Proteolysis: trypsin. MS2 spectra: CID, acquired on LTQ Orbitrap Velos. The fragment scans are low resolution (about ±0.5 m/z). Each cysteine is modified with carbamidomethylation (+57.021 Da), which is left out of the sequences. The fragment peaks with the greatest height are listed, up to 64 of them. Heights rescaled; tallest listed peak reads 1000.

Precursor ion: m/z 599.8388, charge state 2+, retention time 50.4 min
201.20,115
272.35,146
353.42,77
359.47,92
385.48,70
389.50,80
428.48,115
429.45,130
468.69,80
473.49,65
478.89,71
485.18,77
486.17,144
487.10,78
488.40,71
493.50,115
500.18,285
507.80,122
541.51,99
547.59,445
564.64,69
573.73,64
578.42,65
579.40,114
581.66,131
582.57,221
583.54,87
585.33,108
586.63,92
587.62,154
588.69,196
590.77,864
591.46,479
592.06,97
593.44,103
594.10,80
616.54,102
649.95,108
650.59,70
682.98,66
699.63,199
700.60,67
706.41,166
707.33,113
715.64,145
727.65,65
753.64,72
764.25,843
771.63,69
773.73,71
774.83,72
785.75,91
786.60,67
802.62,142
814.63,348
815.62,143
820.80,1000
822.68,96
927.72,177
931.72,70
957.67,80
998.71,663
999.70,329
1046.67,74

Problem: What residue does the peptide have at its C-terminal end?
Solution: Lysine, K.

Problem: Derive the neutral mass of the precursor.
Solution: 1197.663 Da = 2 × (m/z − 1.00728).

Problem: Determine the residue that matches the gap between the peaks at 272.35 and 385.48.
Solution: The spacing comes out at 113.13. That corresponds to leucine or isoleucine (L/I), residue mass 113.08.

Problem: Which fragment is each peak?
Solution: 428.48 is y3 | 541.51 is y4 | 699.63 is y6 | 814.63 is y7 | 927.72 is y8 | 998.71 is y9 | 500.18 is y9 2+ | 201.20 is b2 | 272.35 is b3 | 385.48 is b4 | 771.63 is b8 | 1046.67 is b10 | 753.64 is b8-H2O | 590.77 is prec-H2O 2+ | 700.60 is y6 isotope | 815.62 is y7 isotope | 999.70 is y9 isotope

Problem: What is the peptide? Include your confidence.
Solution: TVALDGTLFQK(+6)
Probability: 0.95

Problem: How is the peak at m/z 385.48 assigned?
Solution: The annotation at m/z 385.48 is b4, which stands for the first 4 residues (TVAL), charge 1+.

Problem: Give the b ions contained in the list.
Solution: b2, b3, b4, b8 and b10.